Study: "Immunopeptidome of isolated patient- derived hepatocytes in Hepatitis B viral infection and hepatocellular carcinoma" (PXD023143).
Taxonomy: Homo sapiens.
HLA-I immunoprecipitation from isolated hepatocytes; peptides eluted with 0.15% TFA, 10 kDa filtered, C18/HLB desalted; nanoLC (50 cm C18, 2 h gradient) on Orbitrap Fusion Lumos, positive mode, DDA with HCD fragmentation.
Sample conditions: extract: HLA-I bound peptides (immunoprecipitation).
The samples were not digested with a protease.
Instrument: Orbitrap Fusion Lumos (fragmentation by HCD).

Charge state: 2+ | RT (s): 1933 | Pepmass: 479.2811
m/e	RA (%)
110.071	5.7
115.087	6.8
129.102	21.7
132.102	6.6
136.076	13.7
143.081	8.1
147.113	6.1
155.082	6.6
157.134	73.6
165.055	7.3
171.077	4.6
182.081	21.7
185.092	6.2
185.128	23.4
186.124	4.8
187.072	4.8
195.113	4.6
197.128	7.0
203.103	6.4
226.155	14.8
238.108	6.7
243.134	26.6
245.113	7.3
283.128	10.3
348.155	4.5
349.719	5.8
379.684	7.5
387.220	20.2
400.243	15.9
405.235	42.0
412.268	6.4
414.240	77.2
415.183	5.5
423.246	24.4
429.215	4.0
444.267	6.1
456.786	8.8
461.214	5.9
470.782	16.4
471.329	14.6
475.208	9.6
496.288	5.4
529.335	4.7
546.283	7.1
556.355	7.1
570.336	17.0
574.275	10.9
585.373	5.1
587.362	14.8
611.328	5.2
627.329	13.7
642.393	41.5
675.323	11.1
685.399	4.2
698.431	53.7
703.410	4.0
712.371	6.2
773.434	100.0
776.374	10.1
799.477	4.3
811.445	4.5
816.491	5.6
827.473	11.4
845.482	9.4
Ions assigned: y(7) 773.434 | a(2) 157.134 | y(6) 642.393 | b(2) 185.128 | y(1)-H2O 129.102 | y(7)²⁺ 387.220 | y(4) 471.329 | y(1) 147.113 | y(5) 585.373 | b(8) 811.445
Rank 1: AIMGNPKVK
Est. probability: 99%
Next best: n/a
Formula: C42H76N12O11S
Monoisotopic mass: 956.5477 Da
Precursor mass error: -0.1 ppm
Intensity explained: 33%
Cleavages seen: 5 of 8
Order taken from the database: A1-I2, P6-V8